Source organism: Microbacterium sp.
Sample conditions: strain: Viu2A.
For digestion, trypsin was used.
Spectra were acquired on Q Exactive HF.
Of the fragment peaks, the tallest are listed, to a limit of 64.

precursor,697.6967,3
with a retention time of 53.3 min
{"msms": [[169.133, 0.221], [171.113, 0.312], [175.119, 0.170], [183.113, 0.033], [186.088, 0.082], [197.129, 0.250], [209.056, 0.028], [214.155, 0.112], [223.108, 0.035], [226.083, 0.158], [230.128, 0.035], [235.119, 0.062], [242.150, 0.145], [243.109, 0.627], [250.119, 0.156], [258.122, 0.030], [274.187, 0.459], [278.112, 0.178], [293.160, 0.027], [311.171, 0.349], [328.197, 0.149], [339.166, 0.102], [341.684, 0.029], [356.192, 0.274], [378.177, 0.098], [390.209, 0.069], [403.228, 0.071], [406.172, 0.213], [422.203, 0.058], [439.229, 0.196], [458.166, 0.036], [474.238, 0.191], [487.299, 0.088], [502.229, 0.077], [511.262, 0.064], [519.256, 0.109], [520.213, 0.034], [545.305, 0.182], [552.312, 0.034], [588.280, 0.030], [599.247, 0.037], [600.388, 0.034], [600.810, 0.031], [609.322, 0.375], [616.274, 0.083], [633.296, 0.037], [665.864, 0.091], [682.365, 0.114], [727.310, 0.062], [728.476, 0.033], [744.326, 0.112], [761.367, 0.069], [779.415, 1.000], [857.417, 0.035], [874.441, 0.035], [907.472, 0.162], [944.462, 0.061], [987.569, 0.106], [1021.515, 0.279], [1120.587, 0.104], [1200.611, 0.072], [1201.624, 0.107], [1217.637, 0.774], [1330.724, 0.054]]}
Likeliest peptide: IGANYNQLPVNQPHAAEVR
Est. probability: 99%
Mods: none
Theoretical neutral mass: 2090.0657 Da
Precursor error: +1.2 ppm
Bond coverage: 16 of 18
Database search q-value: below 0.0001
Order taken from the database: I1-G2
Interpreted peaks: 175.119 = y1; 274.187 = y2; 403.228 = y3; 545.305 = y5; 682.365 = y6; 341.684 = y6^2; 779.415 = y7; 390.209 = y7^2; 907.472 = y8; 1021.515 = y9; 511.262 = y9^2; 1120.587 = y10; 1217.637 = y11; 609.322 = y11^2; 1330.724 = y12; 665.864 = y12^2; 171.113 = b2; 242.150 = b3; 356.192 = b4; 519.256 = b5; 633.296 = b6; 874.441 = b8; 1200.611 = y11-NH3; 600.810 = y11-NH3^2; 339.166 = b4-NH3; 502.229 = b5-NH3; 616.274 = b6-NH3; 744.326 = b7-NH3; 857.417 = b8-NH3; 214.155 = a3; 328.197 = a4; 169.133 = internal-PV-CO; 186.088 = internal-AN; 197.129 = internal-PV; 235.119 = internal-PH; 243.109 = internal-NQ; 250.119 = internal-NY-CO; 278.112 = internal-NY; 311.171 = internal-PVN; 406.172 = internal-YNQ; 439.229 = internal-PVNQ; 520.213 = internal-NYNQ; 1201.624 = y11-NH3 iso1